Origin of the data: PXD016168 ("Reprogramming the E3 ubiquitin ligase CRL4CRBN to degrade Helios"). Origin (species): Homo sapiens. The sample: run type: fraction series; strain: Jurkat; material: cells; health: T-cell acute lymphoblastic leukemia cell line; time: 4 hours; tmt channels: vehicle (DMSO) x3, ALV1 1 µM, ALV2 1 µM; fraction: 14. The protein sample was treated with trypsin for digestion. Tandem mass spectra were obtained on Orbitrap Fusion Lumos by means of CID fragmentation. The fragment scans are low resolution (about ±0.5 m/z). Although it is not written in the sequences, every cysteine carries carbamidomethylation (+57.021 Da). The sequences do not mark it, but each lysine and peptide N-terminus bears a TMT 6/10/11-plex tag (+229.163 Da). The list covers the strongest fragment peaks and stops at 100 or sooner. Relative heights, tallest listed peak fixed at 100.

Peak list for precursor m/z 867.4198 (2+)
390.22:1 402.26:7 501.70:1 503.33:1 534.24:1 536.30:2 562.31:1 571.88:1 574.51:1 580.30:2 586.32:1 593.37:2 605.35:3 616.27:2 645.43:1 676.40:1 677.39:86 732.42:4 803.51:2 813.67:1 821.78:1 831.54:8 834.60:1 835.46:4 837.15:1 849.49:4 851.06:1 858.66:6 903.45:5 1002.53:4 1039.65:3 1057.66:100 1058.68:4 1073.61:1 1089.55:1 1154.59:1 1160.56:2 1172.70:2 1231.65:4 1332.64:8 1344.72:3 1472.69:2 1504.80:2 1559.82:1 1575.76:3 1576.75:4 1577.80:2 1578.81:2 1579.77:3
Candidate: GDCDPEVSAALQSR (prob. 0.99)
Mods: only the fixed ones | Error: -0.1 ppm | Backbone bonds with an ion: 9 of 13 | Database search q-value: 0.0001 | Neutral mass: 1732.825 Da
Marked peaks: 1057.66 [y10] | 677.39 [b4] | 831.54 [y8] | 1332.64 [y12] | 402.26 [b2] | 858.66 [prec-H2O++] | 903.45 [b6] | 1231.65 [b10] | 732.42 [y7] | 1058.68 [y10 M+1] | 1002.53 [b7] | 1344.72 [b11] | 1039.65 [y10-H2O] | 1160.56 [b9] | 1559.82 [b13] | 645.43 [y6] | 503.33 [y4] | 1089.55 [b8]